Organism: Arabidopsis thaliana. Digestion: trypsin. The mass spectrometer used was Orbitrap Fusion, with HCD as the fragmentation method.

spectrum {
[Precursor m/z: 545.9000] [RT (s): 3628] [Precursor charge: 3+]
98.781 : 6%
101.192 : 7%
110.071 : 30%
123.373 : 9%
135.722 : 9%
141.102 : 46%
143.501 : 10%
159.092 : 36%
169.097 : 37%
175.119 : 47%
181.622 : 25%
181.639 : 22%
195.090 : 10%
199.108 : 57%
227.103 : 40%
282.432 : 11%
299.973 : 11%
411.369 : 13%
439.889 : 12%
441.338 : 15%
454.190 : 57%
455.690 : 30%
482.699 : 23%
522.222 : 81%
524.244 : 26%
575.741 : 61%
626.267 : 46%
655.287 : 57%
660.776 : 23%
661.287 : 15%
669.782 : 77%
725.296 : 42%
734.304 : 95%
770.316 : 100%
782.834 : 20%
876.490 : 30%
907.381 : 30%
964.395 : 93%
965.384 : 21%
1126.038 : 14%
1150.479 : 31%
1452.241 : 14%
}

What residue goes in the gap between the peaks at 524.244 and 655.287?
Observed difference: 131.043. Matching residue: methionine (M). Residue mass: 131.040.

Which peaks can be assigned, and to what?
y1 at 175.119, y4 at 524.244, y5 at 655.287, y6 at 770.316, y7 at 907.381, y7²⁺ at 454.190, y8 at 964.395, y8²⁺ at 482.699, y9 at 1150.479, y9²⁺ at 575.741, y10²⁺ at 626.267, y11²⁺ at 669.782, y12²⁺ at 734.304, y13²⁺ at 782.834, y13³⁺ at 522.222, b2 at 169.097, y11-H2O²⁺ at 660.776, y12-H2O²⁺ at 725.296, a2 at 141.102, GH internal at 195.090, PE-CO internal at 199.108, PE internal at 227.103, immonium H at 110.071, immonium W at 159.092

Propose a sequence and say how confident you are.
1. APESTWGHDMFSDR	very high